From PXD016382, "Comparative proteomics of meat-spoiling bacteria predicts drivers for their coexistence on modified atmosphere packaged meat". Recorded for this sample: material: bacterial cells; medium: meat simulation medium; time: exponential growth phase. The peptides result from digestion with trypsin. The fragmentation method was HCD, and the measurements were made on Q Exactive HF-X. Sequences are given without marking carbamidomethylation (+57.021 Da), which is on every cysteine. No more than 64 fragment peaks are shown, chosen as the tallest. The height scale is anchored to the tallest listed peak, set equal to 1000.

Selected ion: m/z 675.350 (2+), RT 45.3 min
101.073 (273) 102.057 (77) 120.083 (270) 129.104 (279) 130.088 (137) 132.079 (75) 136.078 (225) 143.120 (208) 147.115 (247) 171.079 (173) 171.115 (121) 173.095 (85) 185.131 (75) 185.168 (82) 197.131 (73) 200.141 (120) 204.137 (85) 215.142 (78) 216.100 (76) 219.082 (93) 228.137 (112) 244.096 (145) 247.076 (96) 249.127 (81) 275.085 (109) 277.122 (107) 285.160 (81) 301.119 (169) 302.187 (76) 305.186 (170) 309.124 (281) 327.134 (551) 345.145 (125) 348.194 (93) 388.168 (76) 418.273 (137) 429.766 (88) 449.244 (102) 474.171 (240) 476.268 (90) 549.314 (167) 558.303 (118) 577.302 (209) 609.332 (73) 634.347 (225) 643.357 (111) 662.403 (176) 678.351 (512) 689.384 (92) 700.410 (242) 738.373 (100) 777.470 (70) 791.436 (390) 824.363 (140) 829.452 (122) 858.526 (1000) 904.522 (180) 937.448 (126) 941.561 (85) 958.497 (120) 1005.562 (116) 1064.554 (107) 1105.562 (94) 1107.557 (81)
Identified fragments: 858.526 [y8+] | 327.134 [b3-H2O+] | 129.104 [y1-H2O+] | 101.073 [immonium Q] | 147.115 [y1+] | 474.171 [b4-H2O+] | 662.403 [y6+] | 305.186 [y3+] | 549.314 [y5+] | 418.273 [y4+] | 130.088 [y1-NH3+] | 345.145 [b3+] | 200.141 [y2-H2O+] | 1005.562 [y9+] | 643.357 [parent-CH4SO++] | 429.766 [y8++] | 941.561 [y9-CH4SO+] | 102.057 [a1+]
First choice: ESQM[Oxidation]PVLMLSAK
How sure: high, 99%
Competing matches: n/a
Mods: oxidation on M4
Chemical formula: C57H100N14O19S2
Calculated mass: 1348.6731 Da
Protein match: Response regulator transcription factor (RAK27_15070, A0AAW9JWJ3)
Protein's organism: Carnobacterium maltaromaticum
Precursor neutral mass: 1348.685 Da
Another precursor seems to contribute: GLNCLITGATGSGK, 2+, precursor 674.86. Ions: 171.115 [b2+] | 204.137 [y2+] | 285.160 [b3+] | 348.194 [y4+] | 449.244 [y5+] | 577.302 [y7+] | 678.351 [y8+] | 791.436 [y9+] | 904.522 [y10+] | 1064.554 [y11+]